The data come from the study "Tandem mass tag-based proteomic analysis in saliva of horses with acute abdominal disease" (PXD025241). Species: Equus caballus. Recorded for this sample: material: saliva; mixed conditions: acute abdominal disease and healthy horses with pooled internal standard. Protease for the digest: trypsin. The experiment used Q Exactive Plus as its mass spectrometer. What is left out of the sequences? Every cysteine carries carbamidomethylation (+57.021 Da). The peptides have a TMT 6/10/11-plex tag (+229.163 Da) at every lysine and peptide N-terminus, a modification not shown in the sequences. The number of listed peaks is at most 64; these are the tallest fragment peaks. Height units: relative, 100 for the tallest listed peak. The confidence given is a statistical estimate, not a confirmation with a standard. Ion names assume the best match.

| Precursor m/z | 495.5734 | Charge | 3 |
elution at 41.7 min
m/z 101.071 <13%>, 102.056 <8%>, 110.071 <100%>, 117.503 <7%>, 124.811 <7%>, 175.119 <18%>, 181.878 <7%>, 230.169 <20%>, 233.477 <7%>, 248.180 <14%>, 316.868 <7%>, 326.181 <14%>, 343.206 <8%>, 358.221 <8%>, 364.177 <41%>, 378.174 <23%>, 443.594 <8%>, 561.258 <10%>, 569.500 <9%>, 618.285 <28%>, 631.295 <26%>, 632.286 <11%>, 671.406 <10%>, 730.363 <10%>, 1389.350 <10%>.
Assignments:
mz,ion
101.07,imm Q
110.07,imm H
175.12,y1
230.17,cleaved tag
326.18,y3-NH3
343.21,y3
378.17,b5++
561.26,b3
618.29,b4
631.30,y5
730.36,y6
Best match: NGCGHVCQPAR (confidence 0.99)
Chemical formula: C56[13C]4H98N21[15N]O18S2
Calculated monoisotopic mass: 1483.6975 Da
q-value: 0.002
Residues the ladder does not order: N1-C3, C7-Q8, P9-A10